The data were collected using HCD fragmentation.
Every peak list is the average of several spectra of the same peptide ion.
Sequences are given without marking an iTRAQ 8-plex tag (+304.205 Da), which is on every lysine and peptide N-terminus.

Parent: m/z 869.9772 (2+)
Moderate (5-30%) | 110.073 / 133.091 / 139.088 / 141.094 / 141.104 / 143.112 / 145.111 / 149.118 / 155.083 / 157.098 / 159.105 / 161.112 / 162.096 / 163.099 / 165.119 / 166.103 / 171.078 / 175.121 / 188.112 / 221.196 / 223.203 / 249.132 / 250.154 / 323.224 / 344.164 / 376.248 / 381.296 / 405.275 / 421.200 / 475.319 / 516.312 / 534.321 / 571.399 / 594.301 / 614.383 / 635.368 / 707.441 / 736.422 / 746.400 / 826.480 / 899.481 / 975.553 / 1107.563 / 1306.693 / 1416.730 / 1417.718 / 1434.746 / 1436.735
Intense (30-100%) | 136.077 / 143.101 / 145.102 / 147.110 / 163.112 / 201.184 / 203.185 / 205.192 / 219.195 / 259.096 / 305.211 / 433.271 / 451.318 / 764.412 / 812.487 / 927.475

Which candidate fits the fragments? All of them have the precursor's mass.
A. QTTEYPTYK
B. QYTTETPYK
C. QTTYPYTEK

Which one? A, QTTEYPTYK. The number of matched b and y ions is 10 for A, 6 for B and 5 for C.

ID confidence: high
Identified fragments:
- immonium Y, 136.08
- whole tag, 305.21
- a(1), 405.28
- b(1), 433.27
- y(1), 451.32
- b(2)-H2O, 516.31
- b(2), 534.32
- y(2), 614.38
- b(3), 635.37
- a(4), 736.42
- b(4)-H2O, 746.40
- b(4), 764.41
- y(4), 812.49
- a(5), 899.48
- b(5), 927.48
- y(5), 975.55
- b(7)-H2O, 1107.56
- y(8), 1306.69